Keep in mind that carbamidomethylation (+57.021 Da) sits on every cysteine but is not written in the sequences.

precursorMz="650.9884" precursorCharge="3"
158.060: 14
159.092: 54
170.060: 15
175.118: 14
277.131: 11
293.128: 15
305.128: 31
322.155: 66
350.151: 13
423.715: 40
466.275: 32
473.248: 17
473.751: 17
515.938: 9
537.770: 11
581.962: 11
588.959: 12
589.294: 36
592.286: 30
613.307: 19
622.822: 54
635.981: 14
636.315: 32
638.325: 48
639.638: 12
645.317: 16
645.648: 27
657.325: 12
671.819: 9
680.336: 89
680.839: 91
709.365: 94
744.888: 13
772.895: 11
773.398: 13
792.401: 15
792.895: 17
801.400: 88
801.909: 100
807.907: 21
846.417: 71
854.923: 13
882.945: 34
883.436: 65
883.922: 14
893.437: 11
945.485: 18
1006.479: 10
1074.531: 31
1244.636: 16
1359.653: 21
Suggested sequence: WYK[GG]DGIEVHAGDKYR
Confidence: 0.99
Also possible: n/a
Monoisotopic mass: 1949.9384 Da
Precursor error: +2.5 ppm
Explained intensity: 76%
Bonds covered: 11 of 14
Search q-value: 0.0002
Species: Mus musculus
Order not fixed by the main ion series: G5-I6, G11-D12, K13-Y14
Explained peaks: 175.118 = y1 | 466.275 = y3 | 638.325 = y5 | 709.365 = y6 | 846.417 = y7 | 423.715 = y7(2+) | 945.485 = y8 | 473.248 = y8(2+) | 1074.531 = y9 | 537.770 = y9(2+) | 1244.636 = y11 | 622.822 = y11(2+) | 1359.653 = y12 | 680.336 = y12(2+) | 801.400 = y13(2+) | 882.945 = y14(2+) | 588.959 = y14(3+) | 350.151 = b2 | 592.286 = b3 | 1006.479 = b7 | 657.325 = b10(2+) | 671.819 = y12-NH3(2+) | 792.401 = y13-H2O(2+) | 792.895 = y13-NH3(2+) | 322.155 = a2 | 645.317 = p-NH3(3+) | 159.092 = imm(W) | 473.751 = y8(2+) M+1 | 645.648 = p-NH3(3+) M+1 | 680.839 = y12(2+) M+1 | 801.909 = y13(2+) M+1

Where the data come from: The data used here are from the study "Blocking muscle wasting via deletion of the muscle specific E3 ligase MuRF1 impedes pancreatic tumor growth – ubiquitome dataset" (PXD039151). Source organism: Mus musculus. Tibialis anterior muscles pooled per group (3-6 mice), proteins extracted and trypsin digested, diGly (K-ε-GG) peptides enriched with the PTMScan Ubiquitin Remnant Motif kit, LC-MS/MS on Orbitrap Fusion Lumos. Recorded for this sample: material: tibialis anterior muscle (pooled); extract: diGly (K-ε-GG) ubiquitin remnant peptide enrichment. The protease here was trypsin. Spectra were acquired by HCD fragmentation; the instrument was Orbitrap Fusion Lumos.